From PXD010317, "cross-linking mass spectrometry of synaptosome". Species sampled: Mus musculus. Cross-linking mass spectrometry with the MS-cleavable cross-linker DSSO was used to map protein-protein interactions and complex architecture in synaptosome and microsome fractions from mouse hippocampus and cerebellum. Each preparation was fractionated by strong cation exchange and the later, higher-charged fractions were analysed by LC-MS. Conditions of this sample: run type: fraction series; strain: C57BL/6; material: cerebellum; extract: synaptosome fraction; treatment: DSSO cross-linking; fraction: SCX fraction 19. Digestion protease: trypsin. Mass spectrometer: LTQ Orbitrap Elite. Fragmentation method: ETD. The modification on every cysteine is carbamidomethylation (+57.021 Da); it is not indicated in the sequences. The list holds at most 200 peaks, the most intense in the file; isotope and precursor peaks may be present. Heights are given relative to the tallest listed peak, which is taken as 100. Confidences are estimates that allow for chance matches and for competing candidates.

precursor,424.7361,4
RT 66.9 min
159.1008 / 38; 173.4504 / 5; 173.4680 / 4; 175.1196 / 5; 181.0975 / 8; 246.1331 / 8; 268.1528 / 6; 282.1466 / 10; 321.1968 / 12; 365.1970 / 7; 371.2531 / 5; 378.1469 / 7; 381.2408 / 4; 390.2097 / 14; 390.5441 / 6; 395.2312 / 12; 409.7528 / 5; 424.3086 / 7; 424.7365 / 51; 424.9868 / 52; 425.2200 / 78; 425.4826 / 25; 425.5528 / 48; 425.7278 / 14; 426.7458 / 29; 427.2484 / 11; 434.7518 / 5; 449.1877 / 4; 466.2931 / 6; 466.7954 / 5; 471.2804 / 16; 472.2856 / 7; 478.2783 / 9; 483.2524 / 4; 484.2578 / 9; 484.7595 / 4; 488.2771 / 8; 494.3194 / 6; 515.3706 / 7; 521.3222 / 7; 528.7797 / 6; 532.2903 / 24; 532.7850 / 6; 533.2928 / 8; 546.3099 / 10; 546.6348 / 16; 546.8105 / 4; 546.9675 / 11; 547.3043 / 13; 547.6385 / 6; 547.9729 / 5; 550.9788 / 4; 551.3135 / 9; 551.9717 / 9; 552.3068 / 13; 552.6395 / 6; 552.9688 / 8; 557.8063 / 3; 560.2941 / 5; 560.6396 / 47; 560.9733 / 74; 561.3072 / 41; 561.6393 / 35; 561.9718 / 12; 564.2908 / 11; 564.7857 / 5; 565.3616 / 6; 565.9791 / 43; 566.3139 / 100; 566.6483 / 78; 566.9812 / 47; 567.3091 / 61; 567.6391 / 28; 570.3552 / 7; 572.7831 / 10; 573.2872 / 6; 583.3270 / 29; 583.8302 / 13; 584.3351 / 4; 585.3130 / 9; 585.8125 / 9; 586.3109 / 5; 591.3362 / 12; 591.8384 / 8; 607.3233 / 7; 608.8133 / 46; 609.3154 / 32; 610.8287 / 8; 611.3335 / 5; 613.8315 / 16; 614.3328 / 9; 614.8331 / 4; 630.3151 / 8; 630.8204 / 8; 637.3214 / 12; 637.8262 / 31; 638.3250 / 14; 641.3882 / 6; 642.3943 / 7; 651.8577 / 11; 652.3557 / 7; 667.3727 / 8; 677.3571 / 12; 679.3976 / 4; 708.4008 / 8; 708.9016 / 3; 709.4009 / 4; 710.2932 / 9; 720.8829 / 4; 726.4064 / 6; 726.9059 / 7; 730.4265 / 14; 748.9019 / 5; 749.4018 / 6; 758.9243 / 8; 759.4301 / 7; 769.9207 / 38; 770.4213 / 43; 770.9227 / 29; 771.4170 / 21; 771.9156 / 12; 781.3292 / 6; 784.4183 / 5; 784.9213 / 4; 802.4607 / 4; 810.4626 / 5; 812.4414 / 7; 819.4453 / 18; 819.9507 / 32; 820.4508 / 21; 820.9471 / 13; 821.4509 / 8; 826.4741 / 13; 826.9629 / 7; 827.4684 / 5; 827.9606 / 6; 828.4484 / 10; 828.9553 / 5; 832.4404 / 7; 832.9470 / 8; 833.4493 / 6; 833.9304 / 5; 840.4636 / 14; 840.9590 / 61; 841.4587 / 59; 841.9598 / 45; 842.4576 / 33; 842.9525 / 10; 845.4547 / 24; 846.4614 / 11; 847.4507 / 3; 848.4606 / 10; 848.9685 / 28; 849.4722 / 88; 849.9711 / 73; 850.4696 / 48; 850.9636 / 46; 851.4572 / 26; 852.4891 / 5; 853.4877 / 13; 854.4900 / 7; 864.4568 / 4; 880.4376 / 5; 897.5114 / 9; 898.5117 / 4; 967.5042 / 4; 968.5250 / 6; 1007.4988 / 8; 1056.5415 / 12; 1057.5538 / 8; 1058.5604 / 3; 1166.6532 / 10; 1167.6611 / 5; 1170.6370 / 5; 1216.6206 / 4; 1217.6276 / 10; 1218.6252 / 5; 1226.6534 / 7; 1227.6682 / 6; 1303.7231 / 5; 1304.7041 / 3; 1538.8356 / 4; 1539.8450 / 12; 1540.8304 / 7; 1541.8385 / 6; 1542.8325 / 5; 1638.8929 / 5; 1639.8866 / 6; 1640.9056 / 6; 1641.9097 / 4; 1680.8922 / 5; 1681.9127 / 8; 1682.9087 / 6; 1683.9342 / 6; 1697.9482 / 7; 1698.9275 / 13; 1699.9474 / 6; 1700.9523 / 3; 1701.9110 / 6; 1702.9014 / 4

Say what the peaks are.
ion	m/z
z1	159.1008
y1	175.1196
c1	181.0975
z2	246.1331
c2	282.1466
z6 2+	321.1968
c3	395.2312
precursor 4+	424.7365
precursor 4+ 13C	424.9868
z8 2+	426.7458
z8 2+ 13C	427.2484
z4	471.2804
z4+H	472.2856
z9 2+	484.2578
z9 2+ 13C	484.7595
c9 2+	528.7797
c4	532.2903
c4 13C	533.2928
precursor 3+	565.9791
z5	570.3552
z11 2+	583.3270
z11 2+ 13C	583.8302
z11 2+ 13C2	584.3351
c11 2+	613.8315
c11 2+ 13C	614.3328
c11 2+ 13C2	614.8331
z6	641.3882
z6+H	642.3943
z12 2+	651.8577
z12 2+ 13C	652.3557
z13 2+	708.4008
z13 2+ 13C	708.9016
z13 2+ 13C2	709.4009
c13 2+	726.4064
c13 2+ 13C	726.9059
c6	730.4265
z14 2+	758.9243
z14 2+ 13C	759.4301
c14 2+	769.9207
c14 2+ 13C	770.4213
c14 2+ 13C2	770.9227
precursor 2+	848.4606
z8	852.4891
z8+H	853.4877
z8+H 13C	854.4900
z9	967.5042
z9+H	968.5250
c9	1056.5415
c9 13C	1057.5538
c9 13C2	1058.5604
z11+H	1166.6532
z11+H 13C	1167.6611
c11	1226.6534
z12+H	1303.7231
c14	1538.8356

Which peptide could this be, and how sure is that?
YTLHVVDNPAVKPSR [secure, 99%]